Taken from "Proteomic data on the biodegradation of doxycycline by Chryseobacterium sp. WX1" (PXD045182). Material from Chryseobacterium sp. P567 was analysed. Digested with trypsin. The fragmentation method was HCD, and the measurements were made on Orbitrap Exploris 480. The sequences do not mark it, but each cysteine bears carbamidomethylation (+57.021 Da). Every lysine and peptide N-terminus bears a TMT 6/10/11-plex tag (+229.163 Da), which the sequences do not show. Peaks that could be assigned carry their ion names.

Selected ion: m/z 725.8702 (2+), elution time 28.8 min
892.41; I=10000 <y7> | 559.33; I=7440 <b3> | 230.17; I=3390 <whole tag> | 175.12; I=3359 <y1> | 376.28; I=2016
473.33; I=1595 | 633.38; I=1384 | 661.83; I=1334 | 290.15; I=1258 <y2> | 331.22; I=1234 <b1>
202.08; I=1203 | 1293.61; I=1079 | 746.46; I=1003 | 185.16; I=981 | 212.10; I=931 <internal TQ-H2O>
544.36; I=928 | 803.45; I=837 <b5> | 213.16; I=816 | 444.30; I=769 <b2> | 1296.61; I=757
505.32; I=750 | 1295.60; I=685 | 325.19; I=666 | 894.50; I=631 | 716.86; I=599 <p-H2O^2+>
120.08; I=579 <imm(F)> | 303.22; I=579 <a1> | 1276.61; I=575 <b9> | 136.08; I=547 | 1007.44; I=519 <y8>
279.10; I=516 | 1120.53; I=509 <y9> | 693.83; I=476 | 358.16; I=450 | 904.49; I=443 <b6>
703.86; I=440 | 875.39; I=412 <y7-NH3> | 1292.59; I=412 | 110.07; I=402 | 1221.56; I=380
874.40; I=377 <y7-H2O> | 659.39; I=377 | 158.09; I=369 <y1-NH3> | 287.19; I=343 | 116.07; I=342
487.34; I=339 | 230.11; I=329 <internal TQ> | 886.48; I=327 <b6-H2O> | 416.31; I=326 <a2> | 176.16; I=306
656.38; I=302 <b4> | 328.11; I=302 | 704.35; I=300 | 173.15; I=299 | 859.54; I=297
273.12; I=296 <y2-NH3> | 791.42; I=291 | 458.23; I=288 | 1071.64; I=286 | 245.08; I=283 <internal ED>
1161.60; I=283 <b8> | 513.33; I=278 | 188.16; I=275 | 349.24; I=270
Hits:
1. TIDPFTQEDR [firm]
Mods: only the fixed ones; Elemental formula: C60[13C]4H100N15[15N]O22; Error: -3.0 ppm; Matched intensity: 60%; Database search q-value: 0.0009; From protein: GAF domain-containing protein (EU348_16355, A0A411DQM6); Location: 126-135; Neutral mass: 1449.726 Da; Specificity: one end was not made by the enzyme; Residues the ladder does not order: Q7-E8